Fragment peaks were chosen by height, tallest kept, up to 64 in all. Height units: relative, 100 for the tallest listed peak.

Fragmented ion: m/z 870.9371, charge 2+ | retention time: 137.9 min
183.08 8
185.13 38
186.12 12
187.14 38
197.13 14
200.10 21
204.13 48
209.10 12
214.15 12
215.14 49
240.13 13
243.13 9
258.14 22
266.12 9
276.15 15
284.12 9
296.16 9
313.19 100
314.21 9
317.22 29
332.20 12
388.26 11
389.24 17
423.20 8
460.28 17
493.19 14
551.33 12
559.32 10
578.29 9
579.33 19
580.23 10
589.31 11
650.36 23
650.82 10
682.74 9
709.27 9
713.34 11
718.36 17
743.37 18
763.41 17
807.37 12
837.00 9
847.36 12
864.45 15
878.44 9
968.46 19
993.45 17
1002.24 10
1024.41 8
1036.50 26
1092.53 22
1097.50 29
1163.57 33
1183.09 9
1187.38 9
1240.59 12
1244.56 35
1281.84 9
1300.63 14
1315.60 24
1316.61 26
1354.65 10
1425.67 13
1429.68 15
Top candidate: IAQLAFESYEEALEK - very strong, 99%
Modified residues: none | Elemental formula: C79H121N17O27 | Calculated monoisotopic mass: 1739.8618 Da | Error: -1.2 ppm | Intensity explained: 36% | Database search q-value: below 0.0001 | From protein: FAD-dependent thymidylate synthase (thyX, Q8KC72) | Measured neutral mass: 1739.860 Da
Fragment annotation:
* 276.15 = y2 +EK
* 389.24 = y3 +L
* 460.28 = y4 +A
* 589.31 = y5 +E
* 718.36 = y6 +E
* 968.46 = y8 +SY
* 1097.50 = y9 +E
* 1244.56 = y10 +F
* 1315.60 = y11 +A
* 185.13 = b2 +IA
* 313.19 = b3 +Q
* 258.14 = y2-H2O
* 296.16 = b3-NH3
* 332.20 = int(LAF)
* 493.19 = int(YEEA)
* 1316.61 = y11 M+1

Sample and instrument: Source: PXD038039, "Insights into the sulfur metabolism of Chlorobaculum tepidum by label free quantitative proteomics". Sample: Chlorobaculum tepidum TLS. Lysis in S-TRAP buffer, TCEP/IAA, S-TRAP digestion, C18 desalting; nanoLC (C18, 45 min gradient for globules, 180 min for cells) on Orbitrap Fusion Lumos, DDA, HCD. Sample details: material: whole cell lysate; time: 20 hours post incubation. Protein cleavage by trypsin. Fragmentation technique: HCD.